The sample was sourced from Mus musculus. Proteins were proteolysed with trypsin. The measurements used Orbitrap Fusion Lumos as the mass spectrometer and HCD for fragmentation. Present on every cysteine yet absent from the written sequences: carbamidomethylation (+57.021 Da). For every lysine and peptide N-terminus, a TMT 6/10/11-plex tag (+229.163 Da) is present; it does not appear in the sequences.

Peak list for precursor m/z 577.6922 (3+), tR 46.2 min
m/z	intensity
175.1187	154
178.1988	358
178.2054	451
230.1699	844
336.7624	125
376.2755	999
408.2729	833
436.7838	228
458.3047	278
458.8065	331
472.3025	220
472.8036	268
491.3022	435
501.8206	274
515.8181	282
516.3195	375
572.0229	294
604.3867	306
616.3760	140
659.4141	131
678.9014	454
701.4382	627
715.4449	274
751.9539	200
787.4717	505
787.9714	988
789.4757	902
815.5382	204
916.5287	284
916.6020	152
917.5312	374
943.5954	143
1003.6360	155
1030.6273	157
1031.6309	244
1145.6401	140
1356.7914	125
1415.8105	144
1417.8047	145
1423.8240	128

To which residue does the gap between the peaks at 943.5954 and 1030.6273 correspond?
Between the peaks lies a gap of 87.0319, matching serine (S), for which the residue mass is 87.0320.

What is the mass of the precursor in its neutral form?
Result 1730.055 Da; calc: (m/z − 1.00728) × 3.

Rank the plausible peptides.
{"KIDGASPLDK": "secure"}

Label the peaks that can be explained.
mz,ion
230.1699,intact tag
376.2755,y1
408.2729,b3++
436.7838,b4++
472.3025,b5++
491.3022,y2
515.8181,b6++
604.3867,y3
701.4382,y4
815.5382,b3
916.5287,y7
943.5954,b5
1030.6273,b6

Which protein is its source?
Alcohol dehydrogenase 1 (Adh1, P00329), residues 160 to 169.